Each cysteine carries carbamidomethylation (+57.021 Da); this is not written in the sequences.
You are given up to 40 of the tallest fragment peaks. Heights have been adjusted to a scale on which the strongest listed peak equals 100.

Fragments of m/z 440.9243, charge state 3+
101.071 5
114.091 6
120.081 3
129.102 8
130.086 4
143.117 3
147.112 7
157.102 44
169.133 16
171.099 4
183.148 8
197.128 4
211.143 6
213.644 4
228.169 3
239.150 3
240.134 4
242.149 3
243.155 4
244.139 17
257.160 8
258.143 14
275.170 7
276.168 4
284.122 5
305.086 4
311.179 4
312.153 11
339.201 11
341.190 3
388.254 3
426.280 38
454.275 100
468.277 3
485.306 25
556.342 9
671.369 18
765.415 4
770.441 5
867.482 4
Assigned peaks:
m/z 147.112: y1
m/z 275.170: y2
m/z 242.149: b2
m/z 129.102: y1-H2O
m/z 130.086: y1-NH3
m/z 257.160: y2-H2O
m/z 258.143: y2-NH3
m/z 101.071: a1
Matches:
#1 QIGALLEAIHQK - fairly high, 90%
Chemical formula: C59H101N17O17 | Monoisotopic mass: 1319.7561 Da | Error: -3.8 ppm | Bonds covered: 3 of 11 | Species: Nitrospira moscoviensis | Order not shown by the fragments: Q1-I2, G3-H10

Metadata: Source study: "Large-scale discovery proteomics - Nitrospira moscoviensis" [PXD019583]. This sample is of Nitrospira moscoviensis origin. Conditions of this sample: run type: fraction series; strain: M-1; genome: NZ_CP011801.1; material: cells; medium: NOB mineral salts medium with nitrite; setting: membrane bioreactor, steady state; extract: soluble protein fraction, high pH reversed-phase fractionated; fraction: high pH fraction 4. The peptides come from proteins digested with trypsin. The experiment used Q Exactive as its mass spectrometer.